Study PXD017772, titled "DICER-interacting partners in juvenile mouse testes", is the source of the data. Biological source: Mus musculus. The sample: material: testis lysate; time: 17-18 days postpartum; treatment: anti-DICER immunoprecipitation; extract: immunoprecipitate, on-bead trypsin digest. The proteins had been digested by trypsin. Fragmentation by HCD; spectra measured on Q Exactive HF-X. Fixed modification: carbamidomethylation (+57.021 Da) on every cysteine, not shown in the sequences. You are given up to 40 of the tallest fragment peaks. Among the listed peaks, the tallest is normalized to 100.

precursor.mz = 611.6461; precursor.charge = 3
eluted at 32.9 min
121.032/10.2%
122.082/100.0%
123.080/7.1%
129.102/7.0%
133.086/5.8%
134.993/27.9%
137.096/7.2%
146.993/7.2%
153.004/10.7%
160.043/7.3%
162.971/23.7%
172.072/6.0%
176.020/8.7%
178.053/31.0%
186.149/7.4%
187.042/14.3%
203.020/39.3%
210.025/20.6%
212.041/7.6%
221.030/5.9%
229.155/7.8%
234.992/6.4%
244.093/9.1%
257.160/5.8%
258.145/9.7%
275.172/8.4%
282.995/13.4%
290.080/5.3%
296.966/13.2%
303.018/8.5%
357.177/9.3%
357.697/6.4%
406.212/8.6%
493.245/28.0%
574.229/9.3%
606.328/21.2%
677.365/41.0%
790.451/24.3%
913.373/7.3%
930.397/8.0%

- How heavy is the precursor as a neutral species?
  Using (m/z − 1.00728) × 3, the mass is 1831.916 Da.

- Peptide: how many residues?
  16 residues long.

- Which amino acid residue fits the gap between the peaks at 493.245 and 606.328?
  The gap comes to 113.083. The residue that fits is leucine or isoleucine (L/I), residue mass 113.084.

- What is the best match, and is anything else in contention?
  GNCEIINELLAISMQK
Posterior probability: 99%

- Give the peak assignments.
  129.102: y1-18; 172.072: b2; 257.160: y2-18; 258.145: y2-17; 275.172: y2; 357.177: internal INE; 406.212: y3; 493.245: y4; 574.229: b5; 606.328: y5; 677.365: y6; 790.451: y7; 913.373: b8-17; 930.397: b8